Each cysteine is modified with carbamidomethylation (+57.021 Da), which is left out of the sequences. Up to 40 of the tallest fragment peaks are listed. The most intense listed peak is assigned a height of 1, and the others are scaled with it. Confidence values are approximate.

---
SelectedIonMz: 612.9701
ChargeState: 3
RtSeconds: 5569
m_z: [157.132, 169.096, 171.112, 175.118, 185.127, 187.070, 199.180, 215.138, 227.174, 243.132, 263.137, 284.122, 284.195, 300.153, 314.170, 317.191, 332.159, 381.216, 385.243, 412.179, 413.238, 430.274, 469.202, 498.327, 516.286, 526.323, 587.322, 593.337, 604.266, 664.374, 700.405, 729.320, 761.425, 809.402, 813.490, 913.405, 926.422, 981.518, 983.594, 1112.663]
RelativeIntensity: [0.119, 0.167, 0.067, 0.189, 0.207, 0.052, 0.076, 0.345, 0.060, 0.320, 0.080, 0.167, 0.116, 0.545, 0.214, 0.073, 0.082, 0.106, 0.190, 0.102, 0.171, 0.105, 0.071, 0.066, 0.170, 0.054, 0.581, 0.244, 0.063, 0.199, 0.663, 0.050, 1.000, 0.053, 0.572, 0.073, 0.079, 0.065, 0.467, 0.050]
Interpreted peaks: 761.425 -> y7 | 593.337 -> y5 | 314.170 -> b3 | 185.127 -> b2 | 664.374 -> y6 | 175.118 -> y1 | 284.122 -> internal PAD | 157.132 -> a2 | 381.216 -> y7(2+) | 430.274 -> y4 | 412.179 -> internal PADQ | 332.159 -> internal YPA | 317.191 -> y3 | 913.405 -> b9 | 469.202 -> internal PADQG | 981.518 -> y9
First choice: LAEMPADQGYPAYLAAR - 99%
PTMs: none; Molecular formula: C82H125N21O25S; Calculated mass: 1835.8876 Da; Mass error: +0.5 ppm; Matched intensity: 37%

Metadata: Enzyme used for proteolysis: trypsin. Run on Q Exactive, fragmented with HCD.